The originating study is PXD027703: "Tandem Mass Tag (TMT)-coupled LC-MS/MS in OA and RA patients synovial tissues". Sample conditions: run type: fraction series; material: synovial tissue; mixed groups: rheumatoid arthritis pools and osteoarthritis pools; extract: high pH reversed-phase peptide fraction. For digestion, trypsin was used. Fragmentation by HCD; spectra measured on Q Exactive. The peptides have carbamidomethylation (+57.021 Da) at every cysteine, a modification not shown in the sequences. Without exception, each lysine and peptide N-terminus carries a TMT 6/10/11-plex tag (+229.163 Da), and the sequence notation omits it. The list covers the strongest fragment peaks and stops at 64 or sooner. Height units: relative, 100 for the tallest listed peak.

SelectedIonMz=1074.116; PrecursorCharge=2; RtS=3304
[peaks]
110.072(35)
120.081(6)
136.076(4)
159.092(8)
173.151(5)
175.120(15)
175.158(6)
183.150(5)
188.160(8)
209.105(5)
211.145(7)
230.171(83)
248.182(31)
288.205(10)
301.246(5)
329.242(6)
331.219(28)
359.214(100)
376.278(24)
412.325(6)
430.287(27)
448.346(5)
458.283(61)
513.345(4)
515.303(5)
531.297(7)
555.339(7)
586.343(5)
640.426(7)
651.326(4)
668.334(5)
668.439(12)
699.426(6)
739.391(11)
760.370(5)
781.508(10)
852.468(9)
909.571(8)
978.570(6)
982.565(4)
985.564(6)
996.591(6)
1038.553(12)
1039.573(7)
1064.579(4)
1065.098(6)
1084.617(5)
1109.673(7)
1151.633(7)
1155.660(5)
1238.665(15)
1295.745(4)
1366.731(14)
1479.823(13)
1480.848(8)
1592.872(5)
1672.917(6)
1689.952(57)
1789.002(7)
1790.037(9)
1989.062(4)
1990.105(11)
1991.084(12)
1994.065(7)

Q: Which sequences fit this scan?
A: EVPLLQSLWLAHNEIR
Conf.: 99%

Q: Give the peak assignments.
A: {"Imm-H": 110.072, "Imm-W": 159.092, "y1": 175.120, "internal PL-CO": 183.150, "internal AH": 209.105, "internal PL": 211.145, "whole tag": 230.171, "y2": 288.205, "a1": 331.219, "b1": 359.214, "a2": 430.287, "b2": 458.283, "y4": 531.297, "b3": 555.339, "y5-NH3": 651.326, "y5": 668.334, "y6": 739.391, "b5": 781.508, "y7": 852.468, "b6": 909.571, "b7-H2O": 978.570, "b7": 996.591, "y8": 1038.553, "parent-H2O²⁺": 1065.098, "b8": 1109.673, "y9": 1151.633, "y10": 1238.665, "b9": 1295.745, "y11": 1366.731, "y12": 1479.823, "y13": 1592.872, "y14-NH3": 1672.917, "y14": 1689.952, "y15": 1789.002}

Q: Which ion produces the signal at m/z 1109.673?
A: Peak at m/z 1109.673, assigned b8: the first 8 residues (EVPLLQSL), charge 1+.